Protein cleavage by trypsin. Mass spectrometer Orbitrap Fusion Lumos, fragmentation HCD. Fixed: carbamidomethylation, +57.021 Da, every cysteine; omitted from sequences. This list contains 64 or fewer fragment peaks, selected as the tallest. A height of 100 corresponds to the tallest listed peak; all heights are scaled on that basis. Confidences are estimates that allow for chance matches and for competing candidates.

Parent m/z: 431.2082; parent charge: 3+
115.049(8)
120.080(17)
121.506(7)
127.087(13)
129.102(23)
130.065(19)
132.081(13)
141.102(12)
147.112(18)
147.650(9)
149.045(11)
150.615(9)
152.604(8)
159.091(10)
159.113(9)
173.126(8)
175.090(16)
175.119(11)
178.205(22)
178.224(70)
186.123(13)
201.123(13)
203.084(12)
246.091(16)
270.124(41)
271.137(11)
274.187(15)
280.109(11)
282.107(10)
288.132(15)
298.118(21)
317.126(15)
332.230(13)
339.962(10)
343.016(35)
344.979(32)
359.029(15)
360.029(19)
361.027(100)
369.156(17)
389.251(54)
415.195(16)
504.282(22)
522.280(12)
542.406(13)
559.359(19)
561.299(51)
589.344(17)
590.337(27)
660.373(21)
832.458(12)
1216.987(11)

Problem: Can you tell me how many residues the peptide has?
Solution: 10 residues in total.

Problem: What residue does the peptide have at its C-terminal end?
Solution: That is lysine (K).

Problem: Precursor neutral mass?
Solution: The m/z less the proton mass (1.00728), all multiplied by 3, is 1290.603 Da.

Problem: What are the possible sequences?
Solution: EWAMNVGDK(gg)K
Reliability: 99%

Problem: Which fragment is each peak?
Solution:
m/z 389.251: y2
m/z 561.299: y4
m/z 129.102: y1-18
m/z 504.282: y3
m/z 298.118: b2-18
m/z 660.373: y5
m/z 147.112: y1
m/z 369.156: b3-18
m/z 415.195: int GDK(gg)
m/z 288.132: a2
m/z 317.126: int AMN
m/z 159.091: immonium W

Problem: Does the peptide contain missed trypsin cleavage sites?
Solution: It has none.